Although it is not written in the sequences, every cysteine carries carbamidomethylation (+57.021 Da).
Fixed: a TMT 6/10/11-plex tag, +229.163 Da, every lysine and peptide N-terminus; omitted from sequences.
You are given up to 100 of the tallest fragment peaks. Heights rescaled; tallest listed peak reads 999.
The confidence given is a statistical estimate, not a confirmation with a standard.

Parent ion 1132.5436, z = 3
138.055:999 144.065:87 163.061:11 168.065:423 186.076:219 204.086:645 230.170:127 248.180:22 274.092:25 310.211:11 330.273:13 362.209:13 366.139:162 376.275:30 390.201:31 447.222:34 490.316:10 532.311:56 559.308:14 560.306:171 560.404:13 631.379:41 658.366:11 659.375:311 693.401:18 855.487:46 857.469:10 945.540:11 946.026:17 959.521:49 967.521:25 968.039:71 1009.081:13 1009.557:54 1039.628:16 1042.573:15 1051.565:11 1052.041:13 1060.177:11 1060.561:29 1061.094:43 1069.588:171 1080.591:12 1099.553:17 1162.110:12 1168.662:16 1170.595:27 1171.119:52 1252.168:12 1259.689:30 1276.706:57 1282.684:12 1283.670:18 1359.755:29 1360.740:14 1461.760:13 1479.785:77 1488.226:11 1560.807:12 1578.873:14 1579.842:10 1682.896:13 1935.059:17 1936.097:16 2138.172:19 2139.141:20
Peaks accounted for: 376.275 is y1 +K; 490.316 is y2 +N; 967.521 is y6; 1080.591 is y7 +L; 1276.706 is y9 +PV; 390.201 is b1 +C; 447.222 is b2 +G; 560.306 is b3 +L; 659.375 is b4 +V; 855.487 is b6 +PV; 1039.628 is b8 +LA; 1168.662 is b9 +E; 1282.684 is b10 +N; 1259.689 is y9-NH3; 362.209 is a1; 532.311 is a3; 631.379 is a4; 138.055 is ox HexNAc fragment; 144.065 is ox HexNAc fragment; 168.065 is ox HexNAc-2H2O; 186.076 is ox HexNAc-H2O; 204.086 is ox HexNAc; 366.139 is ox HexHexNAc; 968.039 is Y0++; 1069.588 is Y1++; 1171.119 is Y2++; 1252.168 is Y3++; 1935.059 is Y0; 2138.172 is Y1; 310.211 is internal LVP; 230.170 is tag ion
Putative peptide: CGLVPVLAENYN(+1460.53)K 90%
Mods: an N-glycan of composition HexNAc4Hex4 on N12; Calculated mass: 3394.5989 Da; Share of listed intensity explained: 85%; Backbone bonds with an ion: 11 of 12; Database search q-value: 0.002; Protein: Serotransferrin (TF, P02787); Residues: 421-433; Residues whose order the peaks leave open: P5-V6

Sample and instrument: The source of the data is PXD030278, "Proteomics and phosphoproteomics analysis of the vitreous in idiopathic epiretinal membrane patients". Sample origin: Homo sapiens. Experimental condition: material: vitreous humor. Proteolysis was carried out with trypsin. Fragmentation by HCD; spectra measured on Orbitrap Exploris 480.